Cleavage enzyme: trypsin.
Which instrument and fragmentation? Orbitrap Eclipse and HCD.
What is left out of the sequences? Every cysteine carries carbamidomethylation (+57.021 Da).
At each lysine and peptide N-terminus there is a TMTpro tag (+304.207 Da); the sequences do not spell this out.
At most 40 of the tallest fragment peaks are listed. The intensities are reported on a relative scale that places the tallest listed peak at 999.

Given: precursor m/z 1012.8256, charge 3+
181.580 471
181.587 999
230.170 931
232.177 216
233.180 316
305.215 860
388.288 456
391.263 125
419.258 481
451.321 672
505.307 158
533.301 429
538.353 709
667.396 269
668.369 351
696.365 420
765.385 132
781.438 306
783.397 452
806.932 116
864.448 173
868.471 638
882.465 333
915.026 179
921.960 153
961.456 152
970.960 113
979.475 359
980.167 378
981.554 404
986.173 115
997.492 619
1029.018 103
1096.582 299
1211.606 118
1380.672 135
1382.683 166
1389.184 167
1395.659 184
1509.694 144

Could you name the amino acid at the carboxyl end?
That is lysine (K).

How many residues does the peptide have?
18 amino acid residues.

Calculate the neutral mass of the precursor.
First m/z − 1.00728, then × 3: 3035.455 Da.

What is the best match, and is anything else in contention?
NNYSVDKNS(ph)DDDISNESK (0.99)

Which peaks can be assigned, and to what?
305.215 -> intact tag; 538.353 -> y(2); 451.321 -> y(1); 868.471 -> y(5); 997.492 -> b(6); 419.258 -> b(1); 783.397 -> b(4); 533.301 -> b(2); 696.365 -> b(3); 981.554 -> y(6); 980.167 -> precursor-H3PO4 3+; 979.475 -> b(6)-H2O; 668.369 -> a(3); 882.465 -> b(5); 781.438 -> y(4); 1096.582 -> y(7); 667.396 -> y(3); 1395.659 -> y(10)-H3PO4; 864.448 -> b(5)-H2O; 505.307 -> a(2); 921.960 -> b(11)-H3PO4 2+; 1509.694 -> y(11)-H3PO4; 765.385 -> b(4)-H2O; 391.263 -> a(1); 1211.606 -> y(8); 806.932 -> b(9)-H3PO4 2+; 1029.018 -> y(13)-H3PO4 2+